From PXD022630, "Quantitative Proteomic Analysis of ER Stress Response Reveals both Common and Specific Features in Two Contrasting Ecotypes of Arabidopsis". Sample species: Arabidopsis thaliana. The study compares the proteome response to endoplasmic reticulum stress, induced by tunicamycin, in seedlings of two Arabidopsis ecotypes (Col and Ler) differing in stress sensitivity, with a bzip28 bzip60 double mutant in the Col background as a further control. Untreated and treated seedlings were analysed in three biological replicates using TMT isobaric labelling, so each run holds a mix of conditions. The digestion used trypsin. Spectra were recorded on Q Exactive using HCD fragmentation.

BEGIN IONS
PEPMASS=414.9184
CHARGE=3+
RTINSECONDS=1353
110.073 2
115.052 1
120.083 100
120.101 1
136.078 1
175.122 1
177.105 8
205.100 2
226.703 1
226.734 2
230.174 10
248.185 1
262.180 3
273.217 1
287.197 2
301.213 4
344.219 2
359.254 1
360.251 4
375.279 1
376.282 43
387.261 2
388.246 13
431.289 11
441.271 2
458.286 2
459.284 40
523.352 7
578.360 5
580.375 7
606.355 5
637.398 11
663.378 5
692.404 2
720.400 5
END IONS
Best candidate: (tmt)-GTAFGGFK(tmt) [secure]
Molecular formula: C53[13C]8H93N11[15N]2O14; Precursor error: +12.8 ppm; Bonds covered: 7 of 7; Neutral mass: 1241.733 Da; Order not shown by the fragments: none
Fragment matches: [(376.28, "y1+"), (523.35, "y2+"), (262.18, "y2++"), (580.38, "y3+"), (637.40, "y4+"), (287.20, "b1+"), (388.25, "b2+"), (459.28, "b3+"), (606.36, "b4+"), (663.38, "b5+"), (720.40, "b6+"), (359.25, "y1-NH3+"), (441.27, "b3-H2O+"), (360.25, "a2+"), (431.29, "a3+"), (578.36, "a4+"), (692.40, "a6+"), (115.05, "GG internal"), (177.11, "FG-CO internal"), (205.10, "FG internal"), (120.08, "imm. F"), (230.17, "intact tag")]